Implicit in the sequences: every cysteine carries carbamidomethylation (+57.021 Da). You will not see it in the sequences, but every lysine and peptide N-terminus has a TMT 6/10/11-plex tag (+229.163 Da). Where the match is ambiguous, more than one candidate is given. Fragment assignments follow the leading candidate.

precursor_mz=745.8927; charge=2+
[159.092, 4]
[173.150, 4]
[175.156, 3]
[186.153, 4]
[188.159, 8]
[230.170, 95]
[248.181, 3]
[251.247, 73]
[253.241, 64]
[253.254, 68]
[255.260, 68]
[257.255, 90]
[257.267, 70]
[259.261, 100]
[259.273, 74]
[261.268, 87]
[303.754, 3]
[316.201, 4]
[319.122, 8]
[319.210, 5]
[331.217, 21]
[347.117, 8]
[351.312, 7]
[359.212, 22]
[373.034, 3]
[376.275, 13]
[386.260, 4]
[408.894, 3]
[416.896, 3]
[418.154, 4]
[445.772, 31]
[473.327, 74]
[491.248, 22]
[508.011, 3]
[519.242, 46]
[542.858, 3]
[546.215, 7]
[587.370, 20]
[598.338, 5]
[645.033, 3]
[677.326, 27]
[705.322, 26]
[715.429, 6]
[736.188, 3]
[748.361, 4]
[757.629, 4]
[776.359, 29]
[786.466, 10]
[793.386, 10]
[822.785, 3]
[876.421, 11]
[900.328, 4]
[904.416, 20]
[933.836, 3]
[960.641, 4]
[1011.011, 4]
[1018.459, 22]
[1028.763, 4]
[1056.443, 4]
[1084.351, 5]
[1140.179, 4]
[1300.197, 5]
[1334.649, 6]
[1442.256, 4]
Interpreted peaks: 159.092 imm(W); 230.170 whole tag; 331.217 a1; 359.212 b1; 376.275 y1; 418.154 int. CWA; 473.327 y2; 491.248 a2; 519.242 b2; 546.215 int. CWAQ; 587.370 y3; 677.326 a3; 705.322 b3; 715.429 y4; 748.361 a4; 776.359 b4; 786.466 y5; 876.421 a5; 904.416 b5; 1018.459 b6
Sequences that fit:
  ECWAQNPK 99%
Mods: only the fixed ones | Molecular formula: C60[13C]8H105N15[15N]2O18S | Protein: receptor protein serine/threonine kinase (MGAL_10B092902, A0A8B6GJE0) | Protein's organism: Mytilus galloprovincialis | Precursor neutral mass: 1489.771 Da

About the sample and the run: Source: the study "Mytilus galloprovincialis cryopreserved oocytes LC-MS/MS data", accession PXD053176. The sample was taken from Mytilus galloprovincialis. Experimental condition: material: oocytes; multiplexed conditions: seawater control, DMSO 1.5 M, ethylene glycol 1.5 M, each cryoprotectant with flash freezing or monitored slow freezing; fraction: 5. Proteins were digested with trypsin. These spectra were measured on LTQ Orbitrap Elite.